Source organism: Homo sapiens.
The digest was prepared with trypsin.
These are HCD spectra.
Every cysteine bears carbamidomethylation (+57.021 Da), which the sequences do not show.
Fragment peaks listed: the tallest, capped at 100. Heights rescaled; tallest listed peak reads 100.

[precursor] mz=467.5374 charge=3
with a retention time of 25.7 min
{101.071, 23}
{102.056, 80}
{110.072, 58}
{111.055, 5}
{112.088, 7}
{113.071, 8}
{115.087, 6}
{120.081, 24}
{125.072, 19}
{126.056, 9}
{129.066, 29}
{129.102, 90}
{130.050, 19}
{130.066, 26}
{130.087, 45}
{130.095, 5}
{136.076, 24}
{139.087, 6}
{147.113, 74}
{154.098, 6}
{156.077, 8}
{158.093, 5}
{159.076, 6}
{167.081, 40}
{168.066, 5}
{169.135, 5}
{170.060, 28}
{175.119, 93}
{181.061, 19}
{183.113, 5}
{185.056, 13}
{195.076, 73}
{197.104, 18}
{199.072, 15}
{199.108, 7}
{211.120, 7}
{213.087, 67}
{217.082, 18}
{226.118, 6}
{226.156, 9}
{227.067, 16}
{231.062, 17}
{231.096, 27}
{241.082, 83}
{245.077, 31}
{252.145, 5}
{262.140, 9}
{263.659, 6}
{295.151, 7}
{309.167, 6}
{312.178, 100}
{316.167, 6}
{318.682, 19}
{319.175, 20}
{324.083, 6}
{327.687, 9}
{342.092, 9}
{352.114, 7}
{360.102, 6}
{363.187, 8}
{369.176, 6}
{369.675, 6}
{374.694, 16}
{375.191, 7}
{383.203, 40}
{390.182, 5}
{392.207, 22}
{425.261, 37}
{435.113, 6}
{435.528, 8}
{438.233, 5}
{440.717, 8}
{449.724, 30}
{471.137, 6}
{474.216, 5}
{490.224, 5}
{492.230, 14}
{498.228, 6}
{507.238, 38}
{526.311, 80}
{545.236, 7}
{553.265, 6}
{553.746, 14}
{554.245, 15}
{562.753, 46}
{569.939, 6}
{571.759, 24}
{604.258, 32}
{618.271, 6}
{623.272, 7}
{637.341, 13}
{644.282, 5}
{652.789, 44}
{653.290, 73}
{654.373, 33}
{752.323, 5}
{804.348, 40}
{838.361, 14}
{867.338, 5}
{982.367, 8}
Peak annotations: immonium Q (101.071); a1 (102.056); immonium H (110.072); immonium R-NH3 (112.088); y1-NH3 (158.093); y1 (175.119); ED-CO internal (217.082); ED-H2O internal (227.067); DD internal (231.062); a2 (231.096); b2-H2O (241.082); ED internal (245.077); y4++ (263.659); y2-NH3 (295.151); y2 (312.178); y5-H2O++ (318.682); y5-NH3++ (319.175); y5++ (327.687); EDD-H2O internal (342.092); EDD internal (360.102); y6-H2O++ (383.203); y6++ (392.207); y3 (425.261); y7-H2O++ (440.717); y7++ (449.724); y8-H2O++ (498.228); y8++ (507.238); y4 (526.311); y9-H2O++ (562.753); y9++ (571.759); y5-NH3 (637.341); y5 (654.373)
Possible peptides:
1. EEEDDEQTLHR - 99%
Formula: C55H85N17O26; Share of listed intensity explained: 47%; Bond coverage: 9 of 10; Protein match: Immunoglobulin-binding protein 1 (IGBP1, P78318); Residues: 307-317; Measured neutral mass: 1399.590 Da; Residues whose order the peaks leave open: none
Probably mixed in: PPPKDDEMETDK/3 at m/z 467.88, with y1 (147.113); y2 (262.140); y3 (363.187); y4 (492.230); y5 (623.272); y7 (867.338); y8 (982.367)